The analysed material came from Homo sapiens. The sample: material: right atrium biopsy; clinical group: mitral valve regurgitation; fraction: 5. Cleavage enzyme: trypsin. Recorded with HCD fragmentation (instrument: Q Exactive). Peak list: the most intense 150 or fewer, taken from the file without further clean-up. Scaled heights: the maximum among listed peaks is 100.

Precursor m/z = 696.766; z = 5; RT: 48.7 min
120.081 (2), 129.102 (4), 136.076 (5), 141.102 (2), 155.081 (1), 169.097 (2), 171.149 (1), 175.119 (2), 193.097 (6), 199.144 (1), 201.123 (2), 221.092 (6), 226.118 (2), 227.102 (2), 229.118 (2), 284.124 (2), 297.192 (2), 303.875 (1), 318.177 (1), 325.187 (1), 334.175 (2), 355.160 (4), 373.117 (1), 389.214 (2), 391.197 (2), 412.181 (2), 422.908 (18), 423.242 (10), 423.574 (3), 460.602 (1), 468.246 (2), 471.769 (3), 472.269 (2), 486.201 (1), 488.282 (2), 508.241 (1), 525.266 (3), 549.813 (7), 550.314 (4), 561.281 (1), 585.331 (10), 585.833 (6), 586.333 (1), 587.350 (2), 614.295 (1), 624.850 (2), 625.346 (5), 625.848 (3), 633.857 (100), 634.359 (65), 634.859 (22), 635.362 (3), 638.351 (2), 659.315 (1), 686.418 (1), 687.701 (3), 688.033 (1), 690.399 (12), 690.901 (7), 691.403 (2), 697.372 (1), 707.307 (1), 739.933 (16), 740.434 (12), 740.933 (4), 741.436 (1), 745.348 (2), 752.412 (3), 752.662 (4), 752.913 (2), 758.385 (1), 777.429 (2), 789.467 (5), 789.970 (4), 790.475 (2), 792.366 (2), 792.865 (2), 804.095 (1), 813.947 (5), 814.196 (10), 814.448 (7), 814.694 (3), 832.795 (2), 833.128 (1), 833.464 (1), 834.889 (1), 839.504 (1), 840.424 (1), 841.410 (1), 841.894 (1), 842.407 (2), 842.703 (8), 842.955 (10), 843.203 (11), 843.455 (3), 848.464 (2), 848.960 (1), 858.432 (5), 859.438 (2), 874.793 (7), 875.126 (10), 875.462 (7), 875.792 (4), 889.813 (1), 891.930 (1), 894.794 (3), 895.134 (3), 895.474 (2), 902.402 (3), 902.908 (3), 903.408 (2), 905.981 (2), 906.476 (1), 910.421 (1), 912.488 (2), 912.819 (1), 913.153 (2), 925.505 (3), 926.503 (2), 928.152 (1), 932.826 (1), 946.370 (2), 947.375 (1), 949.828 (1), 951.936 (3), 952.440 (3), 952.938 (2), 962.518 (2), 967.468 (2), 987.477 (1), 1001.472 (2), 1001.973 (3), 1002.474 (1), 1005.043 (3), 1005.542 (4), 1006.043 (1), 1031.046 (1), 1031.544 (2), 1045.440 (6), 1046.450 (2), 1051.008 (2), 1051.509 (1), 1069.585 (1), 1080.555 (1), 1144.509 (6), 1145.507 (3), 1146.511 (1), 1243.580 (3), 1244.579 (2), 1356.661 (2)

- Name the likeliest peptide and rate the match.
  GYLGPEQLPDC[Carbamidomethyl]LKGC[Carbamidomethyl]DVVVIPAGVPRKPGMTR
Chance of being right: 0.99

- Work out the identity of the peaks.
  - immonium Y, 136.076
- internal PA-CO, 141.102
- internal GP, 155.081
- internal PA, 169.097
- internal VV-CO, 171.149
- y1, 175.119
- a2, 193.097
- internal VV, 199.144
- b2, 221.092
- internal PAG, 226.118
- internal PE, 227.102
- internal GPE, 284.124
- internal PAGV, 325.187
- b3, 334.175
- internal PEQ, 355.160
- internal PDC[Carbamidomethyl], 373.117
- b4, 391.197
- internal GPEQ, 412.181
- y12+++, 422.908
- y12+++ isotope, 423.242
- y12+++ 2nd isotope, 423.574
- y13+++, 460.602
- internal PEQL, 468.246
- y8++, 471.769
- y8++ isotope, 472.269
- internal LPDC[Carbamidomethyl], 486.201
- y10++, 549.813
- y10++ isotope, 550.314
- y5, 561.281
- y11++, 585.331
- y11++ isotope, 585.833
- y11++ 2nd isotope, 586.333
- internal PDC[Carbamidomethyl]LK, 614.295
- y12-H2O++, 624.850
- y12-NH3++, 625.346
- y12-NH3++ isotope, 625.848
- y12++, 633.857
- y12++ isotope, 634.359
- y12++ 2nd isotope, 634.859
- y12++ 3rd isotope, 635.362
- y13++, 690.399
- y13++ isotope, 690.901
- y13++ 2nd isotope, 691.403
- y14++, 739.933
- y14++ isotope, 740.434
- y14++ 2nd isotope, 740.933
- y14++ 3rd isotope, 741.436
- b7, 745.348
- y15++, 789.467
- y15++ isotope, 789.970
- y15++ 2nd isotope, 790.475
- y22+++, 804.095
- b8-H2O, 840.424
- b8-NH3, 841.410
- b8, 858.432
- b8 isotope, 859.438
- y24+++, 874.793
- y24+++ isotope, 875.126
- y24+++ 2nd isotope, 875.462
- y24+++ 3rd isotope, 875.792
- b16++, 902.402
- b16++ isotope, 902.908
- b16++ 2nd isotope, 903.408
- y25+++, 912.488
- y25+++ isotope, 912.819
- y25+++ 2nd isotope, 913.153
- y8-NH3, 925.505
- y8-NH3 isotope, 926.503
- b17++, 951.936
- b17++ isotope, 952.440
- b17++ 2nd isotope, 952.938
- b18++, 1001.472
- b18++ isotope, 1001.973
- b18++ 2nd isotope, 1002.474
- y19++, 1005.043
- y19++ isotope, 1005.542
- y19++ 2nd isotope, 1006.043
- b19++, 1051.008
- b19++ isotope, 1051.509

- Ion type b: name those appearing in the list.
  b2, b3, b4, b7, b8, b16, b17, b18 and b19.

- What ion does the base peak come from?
  mz=633.857; ion=y12++; description=the last 12 residues (PAGVPRKPGMTR), charge 2+